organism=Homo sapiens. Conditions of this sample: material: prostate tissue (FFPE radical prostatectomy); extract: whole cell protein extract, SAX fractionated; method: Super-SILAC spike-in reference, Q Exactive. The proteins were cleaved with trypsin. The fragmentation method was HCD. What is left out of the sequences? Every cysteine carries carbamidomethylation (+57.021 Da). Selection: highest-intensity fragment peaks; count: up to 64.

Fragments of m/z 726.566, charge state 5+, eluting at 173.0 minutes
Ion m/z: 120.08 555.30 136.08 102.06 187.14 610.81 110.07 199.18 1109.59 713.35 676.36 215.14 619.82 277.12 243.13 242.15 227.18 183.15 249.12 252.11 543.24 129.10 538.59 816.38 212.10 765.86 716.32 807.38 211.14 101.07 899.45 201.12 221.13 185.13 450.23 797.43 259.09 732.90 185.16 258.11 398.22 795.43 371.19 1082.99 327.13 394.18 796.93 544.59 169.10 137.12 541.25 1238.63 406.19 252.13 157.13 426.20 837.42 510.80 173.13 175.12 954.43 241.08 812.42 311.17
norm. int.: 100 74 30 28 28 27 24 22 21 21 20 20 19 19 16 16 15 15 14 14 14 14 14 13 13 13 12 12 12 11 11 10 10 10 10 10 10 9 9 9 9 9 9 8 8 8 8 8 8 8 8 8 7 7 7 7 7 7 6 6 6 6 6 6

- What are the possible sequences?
  HNAAFCYKLPDNVTFEEGALIEPLSVGIHACR, 0.99

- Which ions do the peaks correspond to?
  102.06: imm(E), 110.07: imm(H), 120.08: imm(F), 136.08: imm(Y), 157.13: AL-CO internal, 173.13: VT-CO internal, 175.12: y1, 183.15: LP-CO internal, 185.13: AL internal, 199.18: LI-CO internal, 201.12: VT internal, 211.14: LP internal, 215.14: IE-CO internal, 221.13: TF-CO internal, 227.18: LI internal, 241.08: EE-H2O internal, 242.15: GAL internal, 243.13: IE internal, 249.12: TF internal, 252.11: b2, 258.11: EGA internal, 259.09: EE internal, 277.12: FE internal, 327.13: PDN internal, 371.19: EGAL internal, 394.18: b4, 406.19: y3, 426.20: PDNV internal, 450.23: y8²⁺, 541.25: b5, 543.24: y4, 544.59: b14³⁺, 555.30: y10²⁺, 610.81: y11-H2O²⁺, 619.82: y11²⁺, 676.36: y12²⁺, 713.35: y6, 716.32: b12²⁺, 732.90: y13²⁺, 765.86: b13²⁺, 796.93: y15²⁺, 797.43: y15²⁺ iso1, 807.38: b14-H2O²⁺, 812.42: y7, 816.38: b14²⁺, 899.45: y8, 954.43: b16²⁺, 1082.99: b19²⁺, 1109.59: y10, 1238.63: y11

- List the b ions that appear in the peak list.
  b2, b4, b5, b12, b13, b14, b16 and b19.

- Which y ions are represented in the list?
  y1, y3, y4, y6, y7, y8, y10, y11, y12, y13 and y15.

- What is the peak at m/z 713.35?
  The ion y6 accounts for m/z 713.35: the last 6 residues (GIHACR), charge 1+.

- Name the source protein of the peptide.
  Sorbitol dehydrogenase (SORD, Q00796), residues 135 to 166.